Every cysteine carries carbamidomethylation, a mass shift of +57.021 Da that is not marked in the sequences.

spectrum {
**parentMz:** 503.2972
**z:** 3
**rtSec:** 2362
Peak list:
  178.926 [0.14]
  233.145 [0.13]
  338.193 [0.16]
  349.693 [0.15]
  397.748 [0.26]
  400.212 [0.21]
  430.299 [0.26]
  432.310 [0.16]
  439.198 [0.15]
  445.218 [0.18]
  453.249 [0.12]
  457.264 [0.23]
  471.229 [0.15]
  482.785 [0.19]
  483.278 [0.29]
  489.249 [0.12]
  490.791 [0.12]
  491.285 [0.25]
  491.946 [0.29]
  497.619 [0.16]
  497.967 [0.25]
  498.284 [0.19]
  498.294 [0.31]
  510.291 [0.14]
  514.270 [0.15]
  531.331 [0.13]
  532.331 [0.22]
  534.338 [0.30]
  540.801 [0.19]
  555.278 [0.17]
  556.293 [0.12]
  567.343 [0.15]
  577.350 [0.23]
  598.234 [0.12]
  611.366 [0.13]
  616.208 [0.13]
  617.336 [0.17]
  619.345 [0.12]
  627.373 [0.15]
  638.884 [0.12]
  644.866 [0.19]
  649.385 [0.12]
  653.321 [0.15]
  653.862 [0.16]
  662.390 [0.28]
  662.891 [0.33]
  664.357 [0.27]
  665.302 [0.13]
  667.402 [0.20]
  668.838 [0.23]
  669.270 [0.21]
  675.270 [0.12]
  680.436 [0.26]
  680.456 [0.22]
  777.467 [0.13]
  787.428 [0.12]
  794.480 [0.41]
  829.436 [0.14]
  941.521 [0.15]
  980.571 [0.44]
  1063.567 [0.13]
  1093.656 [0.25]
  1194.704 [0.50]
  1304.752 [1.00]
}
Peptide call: GKQTLWNLHLGIK
Confidence: 0.99
Modifications: none; Chemical formula: C70H114N20O17; Calculated mass: 1506.8671 Da; Mass error: +1.8 ppm; Explained intensity: 30%; Cleavages seen: 7 of 12; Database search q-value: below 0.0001; Neutral mass: 1506.870 Da
What each peak is: 397.75 (y7++) | 430.30 (y4+) | 490.79 (y8++) | 497.62 (precursor-NH3+++) | 680.44 (y6+) | 777.47 (y7-NH3+) | 794.48 (y7+) | 941.52 (b8+) | 980.57 (y8+) | 1093.66 (y9+) | 1194.70 (y10+) | 1304.75 (y11-H2O+)

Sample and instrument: The sample derives from Chryseobacterium nematophagum. Sample conditions: material: culture supernatant (secreted proteins); genotype: wild type; time: overnight culture; extract: TCA precipitation. The proteins had been digested by trypsin. Instrument: timsTOF HT.